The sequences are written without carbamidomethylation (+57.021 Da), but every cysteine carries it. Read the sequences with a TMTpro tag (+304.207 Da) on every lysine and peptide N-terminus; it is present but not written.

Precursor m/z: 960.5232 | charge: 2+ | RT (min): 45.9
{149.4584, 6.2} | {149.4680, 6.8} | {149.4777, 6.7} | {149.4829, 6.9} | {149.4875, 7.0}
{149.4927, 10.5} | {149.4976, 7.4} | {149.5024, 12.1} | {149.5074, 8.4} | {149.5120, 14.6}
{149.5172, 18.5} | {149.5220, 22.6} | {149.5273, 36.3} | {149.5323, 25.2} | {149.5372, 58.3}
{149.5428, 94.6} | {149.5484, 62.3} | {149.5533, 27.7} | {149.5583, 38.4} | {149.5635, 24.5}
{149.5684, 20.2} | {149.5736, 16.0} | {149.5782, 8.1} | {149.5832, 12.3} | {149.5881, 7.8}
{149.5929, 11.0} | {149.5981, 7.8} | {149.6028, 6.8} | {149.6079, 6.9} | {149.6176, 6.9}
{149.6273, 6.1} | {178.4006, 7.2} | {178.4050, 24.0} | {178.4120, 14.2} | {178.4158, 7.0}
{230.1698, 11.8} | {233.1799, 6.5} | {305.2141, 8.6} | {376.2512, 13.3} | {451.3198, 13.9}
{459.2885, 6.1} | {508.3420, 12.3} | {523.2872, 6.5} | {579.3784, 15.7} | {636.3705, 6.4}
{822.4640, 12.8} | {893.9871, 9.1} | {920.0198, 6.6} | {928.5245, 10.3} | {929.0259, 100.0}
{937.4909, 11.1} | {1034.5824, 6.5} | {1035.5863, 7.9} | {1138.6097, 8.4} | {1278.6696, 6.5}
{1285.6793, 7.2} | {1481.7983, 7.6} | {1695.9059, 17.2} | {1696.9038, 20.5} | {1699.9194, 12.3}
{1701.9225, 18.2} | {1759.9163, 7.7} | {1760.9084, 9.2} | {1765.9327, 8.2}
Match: AM[Oxidation]LFTVDNEAGK
Assignment confidence: high
Mods: oxidation on M2 | Elemental formula: C72[13C]14H140N16[15N]4O26S | Calculated monoisotopic mass: 1919.0319 Da | Cleavages seen: 8 of 11 | From protein: Alanine--tRNA ligase, cytoplasmic (AARS1, P49588) | Residues: 887-898 | Observed mass: 1919.032 Da | Order taken from the database: F4-V6, N8-E9
Annotation:
ion	m/z
y(3)	579.38
y(1)	451.32
b(1)	376.25
y(5)	822.46
y(2)	508.34
y(6)	937.49
precursor-CH4SO²⁺	928.52
cleaved tag	305.21
b(7)-CH4SO+i	1035.59
b(7)-CH4SO	1034.58
b(2)	523.29
b(3)	636.37
b(2)-CH4SO	459.29

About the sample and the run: Organism(s): Homo sapiens. Sample details: strain: HCT116; material: cell lysate; extract: soluble fraction after 48-58 °C heat gradient; multiplexed treatments: water control, O-acetyl-ADP-ribose, ADP-ribose, nicotinamide, NAD, AMP (1 mM each). Proteolysis: trypsin. Mass spectrometer: Orbitrap Fusion Lumos. Fragmentation method: HCD.